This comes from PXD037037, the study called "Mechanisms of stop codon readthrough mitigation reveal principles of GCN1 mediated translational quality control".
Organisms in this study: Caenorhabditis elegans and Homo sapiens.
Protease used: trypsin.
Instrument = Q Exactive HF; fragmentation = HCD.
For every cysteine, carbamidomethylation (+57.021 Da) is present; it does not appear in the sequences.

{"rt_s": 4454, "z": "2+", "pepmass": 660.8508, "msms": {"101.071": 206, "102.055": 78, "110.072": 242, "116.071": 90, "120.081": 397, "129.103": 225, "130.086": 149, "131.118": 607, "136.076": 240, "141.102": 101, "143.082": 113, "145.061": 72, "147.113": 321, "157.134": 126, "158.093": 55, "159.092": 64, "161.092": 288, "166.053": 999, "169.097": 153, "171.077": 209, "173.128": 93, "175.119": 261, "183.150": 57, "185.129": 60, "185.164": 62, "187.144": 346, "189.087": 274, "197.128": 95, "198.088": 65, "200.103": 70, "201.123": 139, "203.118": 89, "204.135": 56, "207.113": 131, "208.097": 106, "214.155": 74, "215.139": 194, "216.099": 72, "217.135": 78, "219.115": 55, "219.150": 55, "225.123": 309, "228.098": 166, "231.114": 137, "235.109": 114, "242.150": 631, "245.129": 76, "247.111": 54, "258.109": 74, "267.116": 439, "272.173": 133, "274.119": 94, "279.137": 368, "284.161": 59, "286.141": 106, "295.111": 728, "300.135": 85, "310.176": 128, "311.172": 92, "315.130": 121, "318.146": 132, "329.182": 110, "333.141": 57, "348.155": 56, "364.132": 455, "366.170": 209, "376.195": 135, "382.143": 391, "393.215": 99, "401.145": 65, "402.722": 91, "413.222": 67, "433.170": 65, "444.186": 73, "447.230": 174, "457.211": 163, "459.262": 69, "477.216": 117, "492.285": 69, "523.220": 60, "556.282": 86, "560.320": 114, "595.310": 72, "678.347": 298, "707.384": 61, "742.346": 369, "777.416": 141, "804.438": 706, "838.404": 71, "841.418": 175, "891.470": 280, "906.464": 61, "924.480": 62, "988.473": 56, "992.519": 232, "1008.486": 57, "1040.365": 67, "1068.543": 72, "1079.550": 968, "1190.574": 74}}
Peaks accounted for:
101.071: imm Q
120.081: imm F
158.093: y1-NH3
175.119: y1
214.155: a2
225.123: b2-NH3
242.150: b2
286.141: internal-TSP
311.172: b3-H2O
329.182: b3
376.195: y3
402.722: y7++
447.230: y4
560.320: y5
707.384: y6
804.438: y7
891.470: y8
992.519: y9
1079.550: y10
1190.574: y11-NH3
Candidates, best first:
1) LQSTSPFLASNR: 99%
Calculated mass: 1319.6834 Da
Intensity explained: 29%
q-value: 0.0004
Source protein: Ig-like domain-containing protein (igcm-3, A0A8S4QC16)
Species: Caenorhabditis elegans
Neutral mass: 1319.687 Da
Order not shown by the fragments: L1-Q2, S10-N11